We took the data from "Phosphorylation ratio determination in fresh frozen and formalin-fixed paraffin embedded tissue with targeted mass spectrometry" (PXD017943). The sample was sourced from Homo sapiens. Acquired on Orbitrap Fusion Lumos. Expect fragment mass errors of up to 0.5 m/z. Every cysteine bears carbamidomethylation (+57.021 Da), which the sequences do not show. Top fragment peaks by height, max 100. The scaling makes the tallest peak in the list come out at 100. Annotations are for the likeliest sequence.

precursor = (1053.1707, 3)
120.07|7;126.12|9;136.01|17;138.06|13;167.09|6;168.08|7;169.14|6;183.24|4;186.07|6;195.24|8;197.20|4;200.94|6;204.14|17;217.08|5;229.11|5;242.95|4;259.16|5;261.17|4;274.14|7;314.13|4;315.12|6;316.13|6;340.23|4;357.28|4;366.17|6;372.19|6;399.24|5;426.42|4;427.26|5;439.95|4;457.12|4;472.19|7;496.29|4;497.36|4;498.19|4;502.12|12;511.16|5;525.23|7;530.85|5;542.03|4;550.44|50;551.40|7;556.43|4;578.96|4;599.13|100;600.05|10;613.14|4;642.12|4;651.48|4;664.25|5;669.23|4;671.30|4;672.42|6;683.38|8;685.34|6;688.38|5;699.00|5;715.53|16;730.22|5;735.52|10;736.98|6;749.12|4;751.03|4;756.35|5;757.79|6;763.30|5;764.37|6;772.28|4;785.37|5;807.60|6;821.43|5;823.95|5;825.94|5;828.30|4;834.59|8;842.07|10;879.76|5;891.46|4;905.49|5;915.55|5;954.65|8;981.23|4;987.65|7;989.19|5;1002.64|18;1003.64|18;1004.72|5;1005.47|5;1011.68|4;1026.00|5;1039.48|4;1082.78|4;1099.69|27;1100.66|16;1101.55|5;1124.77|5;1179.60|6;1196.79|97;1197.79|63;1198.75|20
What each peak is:
136.01	immonium Y
315.12	b(2)
427.26	b(4)-H3PO4
502.12	y(10) 2+
525.23	b(4)
556.43	b(5)-H3PO4
599.13	y(12) 2+ or b(10) 2+
685.34	b(6)-H3PO4
735.52	y(7)
834.59	y(8)
981.23	b(18)-H3PO4 2+
1002.64	y(10)
1099.69	y(11)
1100.66	y(11) isotope
1196.79	y(12)
1197.79	y(12) isotope
Peptide: FS(ph)PIEEAKDVESDLASYPPPAVSSSLVSR
Certainty: 98%
Modifications: phosphorylation on S2
Precursor mass error: -0.0 ppm
Matched intensity: 43%
Species: Homo sapiens
Neutral mass: 3156.490 Da